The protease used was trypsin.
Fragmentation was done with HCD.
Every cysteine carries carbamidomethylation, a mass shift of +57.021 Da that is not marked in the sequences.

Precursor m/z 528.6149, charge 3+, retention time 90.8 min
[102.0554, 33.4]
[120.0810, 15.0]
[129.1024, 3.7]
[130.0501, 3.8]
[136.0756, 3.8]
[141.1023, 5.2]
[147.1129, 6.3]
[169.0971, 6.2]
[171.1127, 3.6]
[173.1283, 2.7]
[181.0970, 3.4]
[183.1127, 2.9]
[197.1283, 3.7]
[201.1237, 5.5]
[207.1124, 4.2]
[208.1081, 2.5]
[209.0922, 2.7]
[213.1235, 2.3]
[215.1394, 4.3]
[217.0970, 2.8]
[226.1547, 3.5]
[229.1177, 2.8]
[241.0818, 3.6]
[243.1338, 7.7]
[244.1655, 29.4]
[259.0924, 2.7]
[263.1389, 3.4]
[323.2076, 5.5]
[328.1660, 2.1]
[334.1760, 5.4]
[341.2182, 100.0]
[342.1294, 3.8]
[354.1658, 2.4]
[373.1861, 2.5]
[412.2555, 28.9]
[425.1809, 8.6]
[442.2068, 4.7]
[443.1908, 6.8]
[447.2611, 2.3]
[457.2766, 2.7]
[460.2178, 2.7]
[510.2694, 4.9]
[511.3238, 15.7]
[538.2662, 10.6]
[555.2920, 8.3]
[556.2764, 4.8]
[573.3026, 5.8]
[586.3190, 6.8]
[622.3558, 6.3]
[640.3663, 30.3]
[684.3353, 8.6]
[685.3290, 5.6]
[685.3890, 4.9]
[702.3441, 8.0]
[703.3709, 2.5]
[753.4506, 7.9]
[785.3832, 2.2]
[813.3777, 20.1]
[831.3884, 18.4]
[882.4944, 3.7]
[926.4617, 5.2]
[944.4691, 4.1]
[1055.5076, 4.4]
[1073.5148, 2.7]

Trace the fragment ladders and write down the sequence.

The precursor at m/z 528.6149, charge 3+, has a neutral mass of 1582.823 Da.

y series, reading in from the C-terminus, initial value water plus a proton (19.018):
y1 147.1129: +128.0951 = K
y2 244.1655: +97.0526 = P
y3 341.2182: +97.0527 = P
y4 412.2555: +71.0373 = A
y5 511.3238: +99.0683 = V
y6 640.3663: +129.0425 = E
y7 753.4506: +113.0843 = L/I
y8 882.4944: +129.0438 = E
What remains between the final y ion and the whole peptide (MH+)? 701.34 = residues not identified by this step

b series, read from the N-terminus, beginning at a proton (1.007):
b? 373.1861: +372.1788 = residues not identified by this step
b? 460.2178: +87.0317 = S
b? 573.3026: +113.0848 = L/I
b? 702.3441: +129.0415 = E
b? 831.3884: +129.0443 = E
b? 944.4691: +113.0807 = L/I
b? 1073.5148: +129.0457 = E

These singly charged ions give only part of the sequence: [372.1788 Da]SLEELEVAPPK. Leu and Ile weigh the same, so both are written L.

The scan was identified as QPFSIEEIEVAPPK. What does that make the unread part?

Gap 372.1788 -> QPF (372.180)
The peptide's calculated mass is 1582.824 Da.

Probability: 0.99
What each peak is: 341.2182: y3 | 102.0554: imm. E | 640.3663: y6 | 244.1655: y2 | 412.2555: y4 | 813.3777: b7-H2O | 831.3884: b7 | 511.3238: y5 | 120.0810: imm. F | 684.3353: b6-H2O | 555.2920: b5-H2O | 702.3441: b6 | 753.4506: y7 | 243.1338: int. IE | 443.1908: b4-NH3 | 622.3558: y6-H2O | 147.1129: y1 | 169.0971: int. AP | 573.3026: b5 | 201.1237: int. SI | 323.2076: y3-H2O | 926.4617: b8-H2O | 141.1023: int. AP-CO | 556.2764: b5-NH3 | 442.2068: b4-H2O | 1055.5076: b9-H2O | 215.1394: int. IE-CO | 944.4691: b8 | 129.1024: y1-H2O | 882.4944: y8 | 241.0818: int. EE-H2O | 171.1127: y3²⁺ | 226.1547: y2-H2O | 183.1127: int. SI-H2O | 229.1177: int. EV | 259.0924: int. EE | 460.2178: b4 | 209.0922: b2-NH3 | 173.1283: int. SI-CO | 1073.5148: b9 | 208.1081: b2-H2O | 373.1861: b3